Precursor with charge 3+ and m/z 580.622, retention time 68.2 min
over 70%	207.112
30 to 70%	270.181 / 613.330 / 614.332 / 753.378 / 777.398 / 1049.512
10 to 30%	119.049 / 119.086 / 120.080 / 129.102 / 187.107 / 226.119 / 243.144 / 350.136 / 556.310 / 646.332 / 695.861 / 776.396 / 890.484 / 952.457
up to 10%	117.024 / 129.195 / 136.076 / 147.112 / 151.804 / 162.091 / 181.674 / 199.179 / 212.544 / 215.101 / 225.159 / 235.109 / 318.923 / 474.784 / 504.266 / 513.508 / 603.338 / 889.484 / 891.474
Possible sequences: {"SFDVNKPGYEVDEIK": "almost certain"}
Chemical formula: C78H118N18O27; Matched intensity: 49%; Bonds covered: 8 of 14; Order not shown by the fragments: S1-F2, N5-K6, G8-E10, D12-I14
Peak labels:
mz,ion
147.112,y1
504.266,y4
603.338,y5
952.457,y8
1049.512,y9
646.332,y11 2+
695.861,y12 2+
753.378,y13 2+
235.109,b2
350.136,b3
129.102,y1-H2O
207.112,a2
187.107,internal-DV-CO
215.101,internal-DV
243.144,internal-NK
120.080,imm(F)
136.076,imm(Y)

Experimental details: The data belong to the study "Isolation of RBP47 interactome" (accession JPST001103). organism=Arabidopsis thaliana. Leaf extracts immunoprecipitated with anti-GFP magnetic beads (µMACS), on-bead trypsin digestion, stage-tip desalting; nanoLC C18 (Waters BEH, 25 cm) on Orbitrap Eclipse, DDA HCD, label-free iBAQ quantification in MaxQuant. Conditions of this sample: material: leaf; extract: anti-GFP immunoprecipitate, on-bead tryptic digest. Protein digestion was performed with trypsin.